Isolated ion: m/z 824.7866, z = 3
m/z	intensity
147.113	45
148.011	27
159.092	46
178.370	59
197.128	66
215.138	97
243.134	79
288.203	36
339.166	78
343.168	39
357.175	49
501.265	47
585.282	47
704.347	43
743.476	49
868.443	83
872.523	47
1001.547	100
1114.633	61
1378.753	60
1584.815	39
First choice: ELNIDPSVILTYLEELEQLLK
Assignment confidence: 0.99
Modifications: none
Mass error: -1.3 ppm
Species: Arabidopsis thaliana
Precursor neutral mass: 2471.338 Da
Order not fixed by the main ion series: E1-L2, I4-D5, P6-V8, T11-Y12, L16-L20
Fragment annotation: y8 = 1001.55, a2 = 215.14, b8 = 868.44, b2 = 243.13, b3-H2O = 339.17, y9 = 1114.63, y11 = 1378.75, y6 = 743.48, b3 = 357.18, y7 = 872.52, b5 = 585.28, y1 = 147.11

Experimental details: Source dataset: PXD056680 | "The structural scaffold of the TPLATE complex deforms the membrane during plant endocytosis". The specimen is from Arabidopsis thaliana. Enzymatic digestion was performed using trypsin.